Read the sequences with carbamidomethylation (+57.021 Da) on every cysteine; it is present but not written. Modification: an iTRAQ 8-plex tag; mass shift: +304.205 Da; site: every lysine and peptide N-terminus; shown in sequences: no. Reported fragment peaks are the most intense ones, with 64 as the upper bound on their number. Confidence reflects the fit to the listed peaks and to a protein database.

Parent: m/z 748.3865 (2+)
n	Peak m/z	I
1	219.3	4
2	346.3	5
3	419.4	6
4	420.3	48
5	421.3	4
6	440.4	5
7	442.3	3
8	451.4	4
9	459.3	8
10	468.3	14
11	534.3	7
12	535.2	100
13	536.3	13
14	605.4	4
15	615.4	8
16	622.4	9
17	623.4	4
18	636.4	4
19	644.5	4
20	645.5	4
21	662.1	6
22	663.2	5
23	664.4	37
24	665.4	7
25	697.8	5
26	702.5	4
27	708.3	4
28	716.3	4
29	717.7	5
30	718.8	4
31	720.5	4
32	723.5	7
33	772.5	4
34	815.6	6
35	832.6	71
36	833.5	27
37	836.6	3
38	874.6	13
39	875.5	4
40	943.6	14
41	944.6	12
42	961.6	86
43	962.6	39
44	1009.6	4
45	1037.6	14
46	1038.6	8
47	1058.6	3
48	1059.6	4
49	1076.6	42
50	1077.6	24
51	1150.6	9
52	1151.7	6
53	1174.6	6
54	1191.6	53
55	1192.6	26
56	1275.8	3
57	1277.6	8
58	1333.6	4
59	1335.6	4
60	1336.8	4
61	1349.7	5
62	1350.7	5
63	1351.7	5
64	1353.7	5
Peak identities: y3 (346.3); b1 (420.3); b1 iso1 (421.3); y4-NH3 (442.3); y4 (459.3); b2 (535.2); b2 iso1 (536.3); y5-NH3 (605.4); y5 (622.4); y5 iso1 (623.4); a3 (636.4); b3 (664.4); b3 iso1 (665.4); y7-NH3 (815.6); y7 (832.6); y7 iso1 (833.5); b5 (874.6); b5 iso1 (875.5); y8-H2O (943.6); y8 (961.6); y8 iso1 (962.6); a6 (1009.6); b6 (1037.6); b6 iso1 (1038.6); y9-H2O (1058.6); y9-NH3 (1059.6); y9 (1076.6); y9 iso1 (1077.6); b7 (1150.6); b7 iso1 (1151.7)
Proposed peptide: DDEPLYIGNR
Probability correct: 99%
Runners-up: none
Mods: only the fixed ones
Theoretical neutral mass: 1494.7621 Da
Error: -2.5 ppm
Protein match: Neurofascin (Nfasc, P97685)
Neutral mass: 1494.758 Da
Residues the ladder does not order: P4-L5, G8-R10

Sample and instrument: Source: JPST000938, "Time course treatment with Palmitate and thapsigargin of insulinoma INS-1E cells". The sample derives from Rattus rattus. Recorded for this sample: material: INS-1E insulinoma cells; strain: INS-1E. Proteins were cut into peptides with trypsin. Instrument = LTQ Orbitrap Velos; fragmentation = CID. Low-resolution MS/MS; allow 0.5 m/z on fragment masses.